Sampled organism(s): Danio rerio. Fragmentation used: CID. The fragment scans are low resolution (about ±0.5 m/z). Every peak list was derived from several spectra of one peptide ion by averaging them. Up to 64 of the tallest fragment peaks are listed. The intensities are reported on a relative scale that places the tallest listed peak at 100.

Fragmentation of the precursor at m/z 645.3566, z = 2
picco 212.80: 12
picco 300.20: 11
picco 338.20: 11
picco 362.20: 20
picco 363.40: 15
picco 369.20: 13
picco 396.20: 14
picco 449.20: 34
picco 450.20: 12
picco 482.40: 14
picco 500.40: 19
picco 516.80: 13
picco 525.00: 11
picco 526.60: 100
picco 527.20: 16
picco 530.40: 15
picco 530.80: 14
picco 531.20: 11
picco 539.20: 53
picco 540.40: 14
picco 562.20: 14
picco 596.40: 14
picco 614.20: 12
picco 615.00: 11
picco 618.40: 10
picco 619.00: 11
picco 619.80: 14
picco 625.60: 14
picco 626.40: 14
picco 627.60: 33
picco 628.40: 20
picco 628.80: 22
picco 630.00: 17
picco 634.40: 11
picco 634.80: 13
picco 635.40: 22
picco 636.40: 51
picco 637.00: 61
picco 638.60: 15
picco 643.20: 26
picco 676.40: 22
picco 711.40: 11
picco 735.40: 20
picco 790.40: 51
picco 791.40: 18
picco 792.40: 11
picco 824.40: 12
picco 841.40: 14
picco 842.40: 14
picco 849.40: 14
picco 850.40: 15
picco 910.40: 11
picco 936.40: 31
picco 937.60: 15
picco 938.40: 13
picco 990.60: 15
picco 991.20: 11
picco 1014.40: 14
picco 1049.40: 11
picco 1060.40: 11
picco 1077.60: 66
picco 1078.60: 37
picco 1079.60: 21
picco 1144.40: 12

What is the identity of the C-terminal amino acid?
Lysine, written K.

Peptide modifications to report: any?
No modifications to list.

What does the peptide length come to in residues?
The peptide is 12 residues long.

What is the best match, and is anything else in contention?
VISSLNNLSSQK (prob. 99%)

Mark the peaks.
300.20: b3, 362.20: y3, 369.20: b4-18, 449.20: y4, 450.20: y4 13C, 482.40: b5-18, 500.40: b5, 539.20: y10^2, 596.40: b6-18, 636.40: prec-18^2, 676.40: y6, 711.40: b7-17, 790.40: y7, 791.40: y7 13C, 824.40: b8-17, 990.60: y9, 1077.60: y10, 1078.60: y10 13C

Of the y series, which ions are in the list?
y3, y4, y6, y7, y9 and y10.

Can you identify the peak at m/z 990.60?
m/z: 990.60 | Ion: y9 | Description: the last 9 residues (SLNNLSSQK), charge 1+

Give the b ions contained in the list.
b3 and b5.